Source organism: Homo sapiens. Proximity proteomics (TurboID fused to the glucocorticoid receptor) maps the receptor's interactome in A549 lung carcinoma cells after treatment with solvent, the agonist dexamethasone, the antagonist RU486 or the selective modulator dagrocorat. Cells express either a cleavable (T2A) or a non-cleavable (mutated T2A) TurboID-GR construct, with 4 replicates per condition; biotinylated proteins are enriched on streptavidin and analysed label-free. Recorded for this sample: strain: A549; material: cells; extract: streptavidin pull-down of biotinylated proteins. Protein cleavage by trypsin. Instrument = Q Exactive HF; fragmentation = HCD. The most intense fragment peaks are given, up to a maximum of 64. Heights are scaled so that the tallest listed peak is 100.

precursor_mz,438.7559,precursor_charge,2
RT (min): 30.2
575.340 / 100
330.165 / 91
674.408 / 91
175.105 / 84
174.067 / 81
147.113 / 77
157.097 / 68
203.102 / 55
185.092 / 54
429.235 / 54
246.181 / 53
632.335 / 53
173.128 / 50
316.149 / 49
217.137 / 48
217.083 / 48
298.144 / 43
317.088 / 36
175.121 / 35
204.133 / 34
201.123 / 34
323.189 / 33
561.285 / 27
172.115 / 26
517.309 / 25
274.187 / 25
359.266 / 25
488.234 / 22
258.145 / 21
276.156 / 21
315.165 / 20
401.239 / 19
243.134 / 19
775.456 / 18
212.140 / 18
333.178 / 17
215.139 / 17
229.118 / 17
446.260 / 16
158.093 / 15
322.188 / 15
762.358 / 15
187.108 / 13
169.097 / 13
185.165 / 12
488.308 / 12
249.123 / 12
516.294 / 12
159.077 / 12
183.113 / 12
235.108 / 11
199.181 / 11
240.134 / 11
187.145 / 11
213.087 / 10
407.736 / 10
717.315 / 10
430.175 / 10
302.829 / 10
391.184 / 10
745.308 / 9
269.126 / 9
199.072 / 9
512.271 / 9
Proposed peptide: TTVSELVK (firm)
PTMs: none
Precursor mass error: +1.0 ppm
Intensity explained: 40%
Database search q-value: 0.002
Taxon: Homo sapiens
Measured neutral mass: 875.497 Da
What each peak is: 147.113 -> y_1, 246.181 -> y_2, 359.266 -> y_3, 488.308 -> y_4, 575.340 -> y_5, 674.408 -> y_6, 775.456 -> y_7, 203.102 -> b_2, 185.092 -> b_2-H2O, 175.105 -> a_2, 316.149 -> int(VSE), 330.165 -> int(SEL), 429.235 -> int(VSEL)